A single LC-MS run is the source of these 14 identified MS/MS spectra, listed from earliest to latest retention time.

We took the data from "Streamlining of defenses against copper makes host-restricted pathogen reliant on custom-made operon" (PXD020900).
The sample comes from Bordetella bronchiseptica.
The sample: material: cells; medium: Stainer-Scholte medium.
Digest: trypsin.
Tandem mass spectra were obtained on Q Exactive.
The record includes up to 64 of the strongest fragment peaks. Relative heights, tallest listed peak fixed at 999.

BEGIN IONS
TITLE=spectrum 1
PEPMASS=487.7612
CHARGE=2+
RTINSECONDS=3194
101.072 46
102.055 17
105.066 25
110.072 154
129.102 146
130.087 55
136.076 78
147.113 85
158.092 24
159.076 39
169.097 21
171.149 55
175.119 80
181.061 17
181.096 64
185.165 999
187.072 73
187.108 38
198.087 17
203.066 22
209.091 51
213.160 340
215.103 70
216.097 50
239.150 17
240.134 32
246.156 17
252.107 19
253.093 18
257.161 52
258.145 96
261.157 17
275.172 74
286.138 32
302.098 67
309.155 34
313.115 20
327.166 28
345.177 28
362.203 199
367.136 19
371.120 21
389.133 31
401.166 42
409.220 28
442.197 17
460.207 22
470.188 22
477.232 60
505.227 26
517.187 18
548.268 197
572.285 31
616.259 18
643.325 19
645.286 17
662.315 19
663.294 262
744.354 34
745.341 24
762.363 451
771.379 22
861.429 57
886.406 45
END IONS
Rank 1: LVVDADSQK (high)
Precursor mass error: -0.2 ppm; Protein: Glutathione-disulfide reductase (L490_2228, A0ABR4RF86); Stretches of unproven order: none
What each peak is: 185.17: a2; 762.36: y7; 213.16: b2; 663.29: y6; 362.20: y3; 548.27: y5; 129.10: y1-H2O; 258.15: y2-NH3; 147.11: y1; 275.17: y2; 187.07: int. DA; 215.10: int. VD; 302.10: int. DAD; 477.23: y4; 861.43: y8; 130.09: y1-NH3; 257.16: y2-H2O; 216.10: int. SQ; 101.07: immonium Q; 401.17: int. VDAD; 159.08: int. DA-CO; 187.11: int. VD-CO; 744.35: y7-H2O; 286.14: int. VDA; 389.13: int. DADS; 345.18: y3-NH3; 745.34: y7-NH3; 203.07: int. DS; 460.21: y4-NH3; 198.09: int. SQ-H2O; 645.29: y6-H2O

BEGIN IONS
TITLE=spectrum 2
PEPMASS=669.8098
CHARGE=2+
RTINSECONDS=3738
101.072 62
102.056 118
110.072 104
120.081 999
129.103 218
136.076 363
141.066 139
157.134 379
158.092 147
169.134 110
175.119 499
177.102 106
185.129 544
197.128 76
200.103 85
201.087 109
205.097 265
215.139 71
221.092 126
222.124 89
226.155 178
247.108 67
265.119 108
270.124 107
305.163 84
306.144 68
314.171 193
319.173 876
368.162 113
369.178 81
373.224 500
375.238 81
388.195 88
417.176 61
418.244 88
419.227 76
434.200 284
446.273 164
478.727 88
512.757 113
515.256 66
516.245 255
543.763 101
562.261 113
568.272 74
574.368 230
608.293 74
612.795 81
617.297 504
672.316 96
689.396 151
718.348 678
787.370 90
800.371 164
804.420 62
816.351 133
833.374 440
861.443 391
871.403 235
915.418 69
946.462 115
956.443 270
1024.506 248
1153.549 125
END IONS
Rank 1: AGADGQAMIDAYR (fairly high)
Precursor mass error: +1.2 ppm; Protein: Exported protein (BB2985, A0A0H3LNM5); Stretches of unproven order: A1-A3, G5-Y12
What each peak is: 175.12: y1; 136.08: immonium Y; 1024.51: y9; 158.09: y1-NH3; 512.76: y9++; 200.10: b3; 101.07: a2
Further peaks fit a co-eluting peptide: LAEYGDDKASIR (2+, m/z 669.34): 185.13: b2; 314.17: b3; 375.24: y3; 446.27: y4; 574.37: y5; 689.40: y6; 804.42: y7; 861.44: y8; 1153.55: y10

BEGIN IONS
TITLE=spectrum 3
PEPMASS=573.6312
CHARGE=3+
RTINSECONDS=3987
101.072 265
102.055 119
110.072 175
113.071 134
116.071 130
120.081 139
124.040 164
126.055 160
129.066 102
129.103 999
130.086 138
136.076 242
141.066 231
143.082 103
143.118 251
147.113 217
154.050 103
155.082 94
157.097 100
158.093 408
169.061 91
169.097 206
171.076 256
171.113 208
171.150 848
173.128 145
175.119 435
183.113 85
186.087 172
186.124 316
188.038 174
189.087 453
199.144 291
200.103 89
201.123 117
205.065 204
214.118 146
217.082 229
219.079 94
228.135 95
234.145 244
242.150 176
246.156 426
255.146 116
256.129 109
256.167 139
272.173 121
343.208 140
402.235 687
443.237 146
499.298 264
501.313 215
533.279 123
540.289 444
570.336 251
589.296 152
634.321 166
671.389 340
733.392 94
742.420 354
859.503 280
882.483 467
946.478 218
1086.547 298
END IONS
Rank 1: NAQQVDKTTVTMPASK (fairly high)
Precursor mass error: +2.8 ppm; Protein: Small ribosomal subunit protein uS8 (rpsH, Q7WRA9); Stretches of unproven order: N1-A2, Q3-T9, P13-A14
What each peak is: 129.10: y1-H2O; 402.24: y4; 158.09: a2; 101.07: immonium Q; 234.15: y2; 147.11: y1; 186.09: b2; 634.32: y6; 130.09: y1-NH3; 533.28: y5; 733.39: y7; 169.06: b2-NH3
Further peaks fit a co-eluting peptide: VVGM[Oxidation]ATAGVAPR (2+, m/z 572.81): 175.12: y1; 199.14: b2; 256.17: b3; 272.17: y2; 343.21: y3; 499.30: y5; 570.34: y6; 671.39: y7; 742.42: y8; 946.48: y10

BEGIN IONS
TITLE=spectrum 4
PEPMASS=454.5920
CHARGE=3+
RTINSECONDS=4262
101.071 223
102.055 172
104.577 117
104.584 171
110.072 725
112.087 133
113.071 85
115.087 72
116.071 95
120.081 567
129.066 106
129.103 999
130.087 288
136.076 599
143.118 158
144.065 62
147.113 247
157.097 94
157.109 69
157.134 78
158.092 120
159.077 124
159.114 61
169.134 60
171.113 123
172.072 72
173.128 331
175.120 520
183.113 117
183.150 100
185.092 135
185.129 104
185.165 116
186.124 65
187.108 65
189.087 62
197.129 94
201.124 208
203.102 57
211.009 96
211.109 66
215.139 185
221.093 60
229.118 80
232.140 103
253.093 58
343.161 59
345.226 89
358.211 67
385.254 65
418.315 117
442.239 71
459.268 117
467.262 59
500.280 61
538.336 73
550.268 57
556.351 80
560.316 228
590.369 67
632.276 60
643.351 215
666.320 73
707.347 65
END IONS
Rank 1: VKGGLTVM[Oxidation]TNGIR (fairly high)
Precursor mass error: +3.3 ppm; Protein: 30S ribosomal protein S1 (rpsA, A0ABR4RBB5); Stretches of unproven order: V1-T6, G11-I12
What each peak is: 175.12: y1; 560.32: y5; 643.35: y6-CH4SO; 112.09: immonium R-NH3; 158.09: y1-NH3; 459.27: y4; 345.23: y3; 556.35: b6; 538.34: b6-H2O; 442.24: y4-NH3; 157.11: y1-H2O; 707.35: y6

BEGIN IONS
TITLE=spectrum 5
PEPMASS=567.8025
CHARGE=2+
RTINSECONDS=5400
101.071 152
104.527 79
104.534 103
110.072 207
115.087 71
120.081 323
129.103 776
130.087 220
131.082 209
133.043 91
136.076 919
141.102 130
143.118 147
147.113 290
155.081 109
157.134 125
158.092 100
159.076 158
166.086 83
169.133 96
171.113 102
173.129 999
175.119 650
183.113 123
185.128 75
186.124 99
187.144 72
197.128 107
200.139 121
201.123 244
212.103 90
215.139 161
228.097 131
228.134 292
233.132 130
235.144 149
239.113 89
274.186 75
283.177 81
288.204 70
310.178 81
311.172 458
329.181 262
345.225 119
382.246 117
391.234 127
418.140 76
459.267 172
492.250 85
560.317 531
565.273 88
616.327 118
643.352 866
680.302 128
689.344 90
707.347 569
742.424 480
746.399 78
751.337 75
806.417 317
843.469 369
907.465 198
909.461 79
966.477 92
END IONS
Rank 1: GGLTVM[Oxidation]TNGIR (high)
Precursor mass error: +3.7 ppm; Protein: 30S ribosomal protein S1 (rpsA, A0ABR4RBB5); Stretches of unproven order: G1-L3
What each peak is: 643.35: y6-CH4SO; 175.12: y1; 707.35: y6; 560.32: y5; 742.42: y7-CH4SO; 311.17: b4-H2O; 843.47: y8-CH4SO; 806.42: y7; 228.13: b3; 329.18: b4; 907.47: y8; 459.27: y4; 200.14: a3; 345.23: y3; 158.09: y1-NH3; 689.34: y6-H2O; 288.20: y2

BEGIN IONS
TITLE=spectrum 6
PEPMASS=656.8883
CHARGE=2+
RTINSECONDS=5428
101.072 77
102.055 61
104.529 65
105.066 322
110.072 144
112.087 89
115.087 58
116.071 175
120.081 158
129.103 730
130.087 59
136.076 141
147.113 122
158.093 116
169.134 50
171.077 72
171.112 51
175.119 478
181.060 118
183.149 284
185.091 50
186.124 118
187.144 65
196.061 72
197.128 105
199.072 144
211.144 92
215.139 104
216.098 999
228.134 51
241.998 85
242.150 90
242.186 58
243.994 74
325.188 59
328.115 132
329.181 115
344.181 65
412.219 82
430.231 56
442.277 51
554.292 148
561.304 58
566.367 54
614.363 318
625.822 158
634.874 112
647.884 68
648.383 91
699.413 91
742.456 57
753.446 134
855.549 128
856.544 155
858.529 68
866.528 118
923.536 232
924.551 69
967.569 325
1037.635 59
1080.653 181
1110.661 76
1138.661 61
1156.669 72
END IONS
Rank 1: SQITIRPLAGTR (fairly high)
Precursor mass error: -0.2 ppm; Protein: Anthranilate synthase component 1 (trpE, A0ABR4RLE2); Stretches of unproven order: S1-Q2, I5-R6, P7-T11
What each peak is: 216.10: b2; 175.12: y1; 967.57: y9-NH3; 614.36: y6; 1080.65: y10-NH3; 199.07: b2-NH3; 753.45: y7-NH3; 866.53: y8-NH3; 158.09: y1-NH3; 329.18: b3; 648.38: precursor-NH3++; 699.41: b6; 242.15: int. LAG; 112.09: immonium R-NH3; 412.22: b4-H2O; 101.07: immonium Q; 1110.66: a11; 647.88: precursor-H2O++; 1138.66: b11; 430.23: b4; 442.28: y8++

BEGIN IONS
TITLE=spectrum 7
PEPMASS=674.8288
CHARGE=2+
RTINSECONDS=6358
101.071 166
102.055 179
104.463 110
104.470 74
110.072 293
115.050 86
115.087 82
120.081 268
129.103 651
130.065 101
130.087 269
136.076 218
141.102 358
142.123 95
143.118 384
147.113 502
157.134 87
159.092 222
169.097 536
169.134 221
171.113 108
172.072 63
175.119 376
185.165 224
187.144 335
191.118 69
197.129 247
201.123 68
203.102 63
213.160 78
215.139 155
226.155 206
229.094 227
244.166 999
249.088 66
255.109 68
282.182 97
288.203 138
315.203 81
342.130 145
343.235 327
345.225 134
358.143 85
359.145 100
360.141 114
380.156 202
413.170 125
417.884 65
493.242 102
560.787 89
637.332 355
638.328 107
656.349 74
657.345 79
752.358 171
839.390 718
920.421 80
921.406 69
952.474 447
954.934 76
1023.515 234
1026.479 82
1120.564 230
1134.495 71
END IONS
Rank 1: GGNPALSDYEVAR (high)
Precursor mass error: +0.9 ppm; Protein: Cytochrome C (L490_4407, A0ABR4RQ48); Stretches of unproven order: Y9-E10, V11-A12
What each peak is: 839.39: y7; 952.47: y8; 175.12: y1; 637.33: y5; 1023.52: y9; 1120.56: y10; 229.09: b3; 136.08: immonium Y; 380.16: b5-NH3; 102.06: immonium E; 752.36: y6; 345.23: y3; 493.24: b6-NH3; 282.18: int. PAL; 560.79: y10++; 115.05: b2

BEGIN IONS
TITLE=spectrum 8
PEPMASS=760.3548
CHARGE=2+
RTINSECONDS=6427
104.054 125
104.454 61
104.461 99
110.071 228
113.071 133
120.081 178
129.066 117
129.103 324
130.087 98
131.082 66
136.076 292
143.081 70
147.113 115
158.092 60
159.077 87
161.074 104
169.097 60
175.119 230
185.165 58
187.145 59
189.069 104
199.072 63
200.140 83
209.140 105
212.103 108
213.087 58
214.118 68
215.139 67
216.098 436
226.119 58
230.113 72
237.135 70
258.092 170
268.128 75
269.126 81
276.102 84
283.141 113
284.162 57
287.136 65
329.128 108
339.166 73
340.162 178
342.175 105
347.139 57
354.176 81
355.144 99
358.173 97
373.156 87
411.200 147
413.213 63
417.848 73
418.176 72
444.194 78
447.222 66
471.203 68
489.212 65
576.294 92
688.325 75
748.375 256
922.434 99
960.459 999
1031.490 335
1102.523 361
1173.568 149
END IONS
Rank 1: GMSAAAAPDATLAGC[Carbamidomethyl]R (high)
Precursor mass error: +2.1 ppm; Protein: Pyrroline-5-carboxylate reductase (proC_2, A0ABR4RKK5); Stretches of unproven order: G1-M2, P8-D9, A10-T11, L12-C15
What each peak is: 960.46: y9; 1102.52: y11; 1031.49: y10; 748.38: y7; 175.12: y1; 258.09: b3-H2O; 1173.57: y12; 104.05: immonium M; 129.07: int. AG; 329.13: b4-H2O; 212.10: int. SAA-H2O; 161.07: a2; 189.07: b2; 576.29: y5; 159.08: int. SA; 276.10: b3; 230.11: int. SAA; 418.18: b5; 143.08: int. AA; 471.20: b6-H2O; 214.12: int. AAA; 215.14: int. TL; 131.08: int. SA-CO; 489.21: b6; 169.10: int. AP; 158.09: y1-NH3; 187.15: int. TL-CO; 213.09: int. PD; 347.14: b4

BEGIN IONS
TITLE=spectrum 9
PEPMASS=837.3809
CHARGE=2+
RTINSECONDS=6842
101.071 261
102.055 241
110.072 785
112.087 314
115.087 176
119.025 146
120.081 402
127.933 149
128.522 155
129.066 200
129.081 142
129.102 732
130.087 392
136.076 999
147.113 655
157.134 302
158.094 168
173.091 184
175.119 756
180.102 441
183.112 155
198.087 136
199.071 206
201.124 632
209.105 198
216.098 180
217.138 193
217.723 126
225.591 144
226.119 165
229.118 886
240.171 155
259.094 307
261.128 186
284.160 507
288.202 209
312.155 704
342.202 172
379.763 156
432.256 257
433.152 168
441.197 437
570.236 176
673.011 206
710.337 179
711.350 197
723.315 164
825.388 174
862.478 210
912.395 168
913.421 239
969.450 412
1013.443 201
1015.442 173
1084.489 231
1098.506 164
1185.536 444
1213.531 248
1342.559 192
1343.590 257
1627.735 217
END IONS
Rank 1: VEIM[Oxidation]SESESELGGYK (fairly high)
Precursor mass error: -1.8 ppm; Protein: Peptide chain release factor 1 (prfA, Q7WQE9); Stretches of unproven order: V1-E2, S7-Y14
What each peak is: 136.08: immonium Y; 229.12: b2; 129.10: y1-H2O; 147.11: y1; 201.12: a2; 1185.54: y11; 969.45: y9; 130.09: y1-NH3; 102.06: immonium E; 342.20: b3; 1098.51: y10

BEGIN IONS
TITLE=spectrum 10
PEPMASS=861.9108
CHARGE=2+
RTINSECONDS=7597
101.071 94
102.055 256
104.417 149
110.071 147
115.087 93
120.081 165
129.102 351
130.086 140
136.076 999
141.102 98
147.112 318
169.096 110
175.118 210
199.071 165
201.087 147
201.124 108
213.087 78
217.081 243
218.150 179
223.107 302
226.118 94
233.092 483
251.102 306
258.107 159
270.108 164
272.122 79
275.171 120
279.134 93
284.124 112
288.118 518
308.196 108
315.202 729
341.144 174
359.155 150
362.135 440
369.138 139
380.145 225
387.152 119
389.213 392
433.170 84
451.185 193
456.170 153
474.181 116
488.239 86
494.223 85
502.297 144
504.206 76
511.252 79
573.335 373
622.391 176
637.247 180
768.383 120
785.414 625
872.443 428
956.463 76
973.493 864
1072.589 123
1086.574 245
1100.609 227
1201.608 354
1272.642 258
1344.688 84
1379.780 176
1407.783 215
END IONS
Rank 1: YSEAADITSPDALNGAK (high)
Precursor mass error: -2.2 ppm; Protein: Exported protein (BB0519, A0A0H3LIK4); Stretches of unproven order: Y1-S2, P10-D11
What each peak is: 136.08: immonium Y; 973.49: y10; 785.41: y8; 288.12: int. SEA; 233.09: b2-H2O; 362.14: b3-H2O; 872.44: y9; 389.21: y4; 573.34: y6; 1201.61: y12; 129.10: y1-H2O; 147.11: y1; 251.10: b2; 223.11: a2; 1272.64: y13; 102.06: immonium E; 1086.57: y11; 217.08: int. SE; 380.15: b3; 451.19: b4; 637.25: b6; 218.15: y2; 199.07: int. SE-H2O; 270.11: int. SEA-H2O; 258.11: int. AAD; 359.16: int. SEAA; 201.09: int. EA; 502.30: y5; 130.09: y1-NH3; 768.38: y8-NH3; 275.17: y3; 387.15: int. EAAD; 284.12: int. PDA; 201.12: y2-NH3; 433.17: b4-H2O; 511.25: int. PDALN; 272.12: int. EAA; 213.09: int. PD; 956.46: y10-NH3; 504.21: b5-H2O

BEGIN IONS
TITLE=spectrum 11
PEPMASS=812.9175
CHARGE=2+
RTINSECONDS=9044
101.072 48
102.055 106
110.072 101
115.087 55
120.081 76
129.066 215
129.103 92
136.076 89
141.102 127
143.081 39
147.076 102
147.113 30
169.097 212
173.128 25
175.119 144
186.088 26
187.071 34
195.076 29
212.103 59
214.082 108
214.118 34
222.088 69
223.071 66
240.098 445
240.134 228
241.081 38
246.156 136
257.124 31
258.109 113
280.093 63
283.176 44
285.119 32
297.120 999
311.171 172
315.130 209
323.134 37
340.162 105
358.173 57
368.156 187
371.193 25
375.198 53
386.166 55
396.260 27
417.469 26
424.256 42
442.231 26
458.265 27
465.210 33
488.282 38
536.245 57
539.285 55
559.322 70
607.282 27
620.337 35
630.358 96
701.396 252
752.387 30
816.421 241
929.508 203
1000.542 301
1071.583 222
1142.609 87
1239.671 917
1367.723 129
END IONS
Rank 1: EQGAPAAALDAAAIEAR (high)
Precursor mass error: -0.7 ppm; Protein: Cysteine--tRNA ligase (cysS, Q7WLL0); Stretches of unproven order: E1-Q2
What each peak is: 297.12: b3-H2O; 1239.67: y13; 240.10: b2-H2O; 1000.54: y10; 701.40: y7; 816.42: y8; 240.13: int. APA; 1071.58: y11; 129.07: int. GA; 169.10: int. AP; 315.13: b3; 929.51: y9; 368.16: b4-H2O; 311.17: int. APAA; 175.12: y1; 246.16: y2; 1367.72: y15; 141.10: int. AP-CO; 258.11: b2; 102.06: a1; 630.36: y6; 1142.61: y12; 559.32: y5; 358.17: y3-NH3; 536.25: b6-H2O; 115.09: int. AA-CO; 539.29: int. PAAALD; 386.17: b4; 375.20: y3; 101.07: immonium Q; 424.26: int. PAAAL; 143.08: int. AA; 488.28: y4; 241.08: b2-NH3; 620.34: y13++; 214.12: int. AAA; 187.07: int. DA; 465.21: b5-H2O; 257.12: int. QGA; 607.28: b7-H2O; 186.09: int. QG; 371.19: int. AALD

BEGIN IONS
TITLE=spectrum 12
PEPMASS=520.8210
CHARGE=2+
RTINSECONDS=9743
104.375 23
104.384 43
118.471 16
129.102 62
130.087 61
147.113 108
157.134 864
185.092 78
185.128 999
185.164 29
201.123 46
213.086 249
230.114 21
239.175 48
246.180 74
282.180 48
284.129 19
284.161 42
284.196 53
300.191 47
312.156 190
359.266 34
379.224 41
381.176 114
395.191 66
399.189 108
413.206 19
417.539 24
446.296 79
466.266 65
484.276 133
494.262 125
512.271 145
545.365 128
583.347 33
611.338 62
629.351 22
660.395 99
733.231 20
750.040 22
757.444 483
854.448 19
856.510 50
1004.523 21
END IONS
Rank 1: ALVPDVSLVK (high)
Precursor mass error: -0.3 ppm; Protein: 3-oxoacid CoA-transferase, A subunit (L490_3491, A0ABR4RJ28); Stretches of unproven order: A1-L2
What each peak is: 185.13: b2; 157.13: a2; 757.44: y7; 213.09: int. PD; 312.16: int. VPD; 512.27: int. PDVSL; 545.37: y5; 147.11: y1; 399.19: int. PDVS; 660.40: y6; 446.30: y4; 185.09: int. PD-CO; 246.18: y2; 611.34: int. PDVSLV; 129.10: y1-H2O; 130.09: y1-NH3; 284.20: b3; 856.51: y8; 282.18: int. VSL-H2O; 300.19: int. VSL; 201.12: int. SL; 379.22: y7++; 359.27: y3

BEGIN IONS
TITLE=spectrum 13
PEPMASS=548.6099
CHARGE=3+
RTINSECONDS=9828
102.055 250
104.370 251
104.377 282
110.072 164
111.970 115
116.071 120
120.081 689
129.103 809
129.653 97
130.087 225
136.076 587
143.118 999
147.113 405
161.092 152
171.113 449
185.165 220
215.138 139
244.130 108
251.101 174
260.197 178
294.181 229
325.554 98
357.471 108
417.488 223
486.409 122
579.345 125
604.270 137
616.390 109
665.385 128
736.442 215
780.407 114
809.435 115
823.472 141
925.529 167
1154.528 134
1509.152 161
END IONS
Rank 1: EGSKYGIEDYLELK (fairly high)
Precursor mass error: -0.7 ppm; Protein: Succinate-semialdehyde dehydrogenase [NAD(P)+] (L490_1587, A0ABR4RCX0); Stretches of unproven order: E1-E8, Y10-E12
What each peak is: 129.10: y1-H2O; 136.08: immonium Y; 147.11: y1; 102.06: a1; 130.09: y1-NH3; 260.20: y2; 604.27: b6-H2O; 665.39: y5; 780.41: y6

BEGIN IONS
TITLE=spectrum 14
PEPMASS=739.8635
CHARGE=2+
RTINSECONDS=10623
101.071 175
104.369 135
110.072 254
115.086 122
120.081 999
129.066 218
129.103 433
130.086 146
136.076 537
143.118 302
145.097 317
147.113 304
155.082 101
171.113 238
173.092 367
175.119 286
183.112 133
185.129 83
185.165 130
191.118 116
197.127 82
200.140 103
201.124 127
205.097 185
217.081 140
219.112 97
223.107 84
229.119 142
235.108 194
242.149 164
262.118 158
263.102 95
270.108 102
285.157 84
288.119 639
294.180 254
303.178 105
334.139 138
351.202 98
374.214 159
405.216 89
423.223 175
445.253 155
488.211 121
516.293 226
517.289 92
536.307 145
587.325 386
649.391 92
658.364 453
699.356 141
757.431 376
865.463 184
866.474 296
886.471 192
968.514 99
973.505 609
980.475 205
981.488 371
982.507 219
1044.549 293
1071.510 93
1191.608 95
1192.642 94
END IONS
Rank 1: TADFASEVAAAAAGRA (high)
Precursor mass error: -2.5 ppm; Protein: Elongation factor Ts (tsf, Q7WJ93); Stretches of unproven order: T1-A2, G14-A16
What each peak is: 120.08: immonium F; 288.12: b3; 973.51: y11; 658.36: y8; 587.33: y7; 757.43: y9; 173.09: b2; 145.10: a2; 143.12: int. VA-CO; 1044.55: y12; 171.11: int. VA; 516.29: y6; 129.07: int. AG; 235.11: int. DF-CO; 886.47: y10; 101.07: int. AG-CO; 242.15: int. VAA; 374.21: y4; 445.25: y5; 229.12: int. EV; 217.08: int. SE; 334.14: int. ADF; 201.12: int. EV-CO; 488.21: b5-H2O; 191.12: int. FA-CO; 303.18: y3; 270.11: b3-H2O; 155.08: b2-H2O; 219.11: int. FA; 263.10: int. DF; 1191.61: y13; 285.16: int. AAAA